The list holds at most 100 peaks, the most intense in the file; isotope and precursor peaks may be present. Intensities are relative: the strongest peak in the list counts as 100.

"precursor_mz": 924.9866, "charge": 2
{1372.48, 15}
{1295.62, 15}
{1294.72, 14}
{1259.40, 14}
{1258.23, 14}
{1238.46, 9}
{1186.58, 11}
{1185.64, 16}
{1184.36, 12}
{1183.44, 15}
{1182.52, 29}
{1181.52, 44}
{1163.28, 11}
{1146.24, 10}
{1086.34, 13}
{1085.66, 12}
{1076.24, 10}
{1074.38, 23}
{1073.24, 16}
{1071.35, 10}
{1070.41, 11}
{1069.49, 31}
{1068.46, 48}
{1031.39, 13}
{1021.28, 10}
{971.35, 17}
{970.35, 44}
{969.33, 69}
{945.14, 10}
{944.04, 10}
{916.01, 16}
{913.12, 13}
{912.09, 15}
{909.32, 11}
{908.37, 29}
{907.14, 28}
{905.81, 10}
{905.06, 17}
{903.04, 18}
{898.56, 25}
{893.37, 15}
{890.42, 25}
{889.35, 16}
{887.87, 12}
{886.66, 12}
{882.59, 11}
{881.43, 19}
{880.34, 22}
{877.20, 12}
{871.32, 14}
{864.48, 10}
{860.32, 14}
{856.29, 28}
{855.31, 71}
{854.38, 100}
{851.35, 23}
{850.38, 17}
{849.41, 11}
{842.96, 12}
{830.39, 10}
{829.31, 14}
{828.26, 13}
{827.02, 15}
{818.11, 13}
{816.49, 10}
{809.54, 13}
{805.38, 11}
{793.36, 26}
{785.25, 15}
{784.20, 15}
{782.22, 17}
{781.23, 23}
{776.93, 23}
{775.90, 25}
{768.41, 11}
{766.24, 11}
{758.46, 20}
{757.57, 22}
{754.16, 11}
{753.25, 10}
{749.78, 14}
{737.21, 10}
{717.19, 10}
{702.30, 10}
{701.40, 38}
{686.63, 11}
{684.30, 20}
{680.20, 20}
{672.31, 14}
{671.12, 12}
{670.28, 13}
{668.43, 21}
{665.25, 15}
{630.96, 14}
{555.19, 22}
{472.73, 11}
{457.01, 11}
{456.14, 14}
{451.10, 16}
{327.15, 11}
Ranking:
1. YYEVILVDPFHNAIR - 99%
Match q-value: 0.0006
Neutral mass: 1847.959 Da
Annotation: 854.38 y7+, 969.33 y8+ +D, 1068.46 y9+ +V, 1181.52 y10+ +L, 1294.72 y11+ +I, 327.15 b2+ +YY, 456.14 b3+ +E, 555.19 b4+ +V, 668.43 b5+ +I, 781.23 b6+ +L, 880.34 b7+ +V, 1074.38 b9-H2O+, 916.01 parent-H2O++, 855.31 y7+ 13C, 970.35 y8+ 13C, 1069.49 y9+ 13C, 1182.52 y10+ 13C

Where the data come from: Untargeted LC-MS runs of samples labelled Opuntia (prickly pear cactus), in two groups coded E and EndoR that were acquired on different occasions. For digestion, trypsin was used. How were the ions fragmented? By CID. MS2 resolution: low (0.5 m/z tolerance).